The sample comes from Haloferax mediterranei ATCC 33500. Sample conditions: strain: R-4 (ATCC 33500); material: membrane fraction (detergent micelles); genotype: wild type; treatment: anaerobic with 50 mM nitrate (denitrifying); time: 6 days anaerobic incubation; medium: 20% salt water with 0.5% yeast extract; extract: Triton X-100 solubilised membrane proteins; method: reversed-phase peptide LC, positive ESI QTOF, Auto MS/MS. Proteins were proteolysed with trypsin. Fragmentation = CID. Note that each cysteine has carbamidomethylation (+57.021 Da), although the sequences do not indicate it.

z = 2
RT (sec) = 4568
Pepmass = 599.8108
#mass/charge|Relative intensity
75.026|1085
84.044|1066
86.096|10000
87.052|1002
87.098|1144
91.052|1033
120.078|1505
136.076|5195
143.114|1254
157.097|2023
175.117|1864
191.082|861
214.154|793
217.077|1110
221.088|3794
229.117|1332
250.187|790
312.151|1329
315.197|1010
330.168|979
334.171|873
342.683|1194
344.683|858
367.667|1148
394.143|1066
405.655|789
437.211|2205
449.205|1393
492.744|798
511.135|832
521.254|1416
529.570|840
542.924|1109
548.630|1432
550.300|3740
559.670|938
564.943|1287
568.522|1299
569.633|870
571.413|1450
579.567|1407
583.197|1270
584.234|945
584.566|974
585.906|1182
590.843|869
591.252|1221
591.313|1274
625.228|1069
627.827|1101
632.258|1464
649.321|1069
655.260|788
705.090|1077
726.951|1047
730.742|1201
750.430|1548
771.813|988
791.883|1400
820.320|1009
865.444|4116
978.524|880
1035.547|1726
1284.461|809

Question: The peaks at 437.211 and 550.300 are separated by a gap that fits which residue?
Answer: The separation is 113.089, consistent with leucine or isoleucine (L/I) at residue mass 113.084.

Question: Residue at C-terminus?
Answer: Arginine (R)

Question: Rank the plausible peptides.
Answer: YGLDTVIFDR (0.99)

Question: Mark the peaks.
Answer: imm. L/I 86.096 | imm. L/I isotope 87.098 | imm. F 120.078 | imm. Y 136.076 | y_1 175.117 | b_2 221.088 | int LD 229.117 | int LDT 330.168 | b_3 334.171 | y_3 437.211 | b_4 449.205 | y_4 550.300 | b_6 649.321 | y_7 865.444 | y_8 978.524 | y_9 1035.547

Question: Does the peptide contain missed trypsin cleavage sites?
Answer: Zero.

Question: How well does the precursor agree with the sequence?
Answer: Theory gives m/z 599.8088; the error is then +3.4 ppm.

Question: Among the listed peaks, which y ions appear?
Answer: y1, y3, y4, y7, y8 and y9.